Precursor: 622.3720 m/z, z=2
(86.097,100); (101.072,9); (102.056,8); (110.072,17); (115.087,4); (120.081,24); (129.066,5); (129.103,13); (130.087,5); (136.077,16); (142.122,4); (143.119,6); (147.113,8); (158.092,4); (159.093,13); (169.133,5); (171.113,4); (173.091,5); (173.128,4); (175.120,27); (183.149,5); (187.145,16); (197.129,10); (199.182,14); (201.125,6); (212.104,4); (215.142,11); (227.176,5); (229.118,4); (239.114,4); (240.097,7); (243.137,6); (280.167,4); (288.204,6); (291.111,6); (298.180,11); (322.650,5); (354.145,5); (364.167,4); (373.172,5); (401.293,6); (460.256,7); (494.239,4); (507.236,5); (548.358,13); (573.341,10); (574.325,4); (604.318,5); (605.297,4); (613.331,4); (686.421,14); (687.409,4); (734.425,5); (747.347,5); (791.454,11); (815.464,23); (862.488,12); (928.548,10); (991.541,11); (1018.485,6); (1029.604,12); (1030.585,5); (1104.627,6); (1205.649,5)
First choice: LTTLELLE[+57.0215]VR
Posterior probability: 75%
Precursor neutral mass: 1242.729 Da
Identified fragments: 86.097 -> imm(L/I) | 175.120 -> y1 | 815.464 -> y6 | 187.145 -> a2 | 199.182 -> int. LL-CO | 686.421 -> y5 | 1029.604 -> y8 | 215.142 -> b2 | 298.180 -> b3-H2O | 928.548 -> y7 | 573.341 -> y4 | 197.129 -> b2-H2O | 102.056 -> imm(E) | 460.256 -> y3 | 243.137 -> int. LE | 227.176 -> int. LL | 158.092 -> y1-NH3

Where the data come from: Sampled organism(s): Homo sapiens. Recorded for this sample: material: kidney biopsy, formalin-fixed paraffin-embedded; clinical group: focal segmental glomerulosclerosis (children). Proteolysis: trypsin. Fragmentation: HCD; instrument: Q Exactive HF.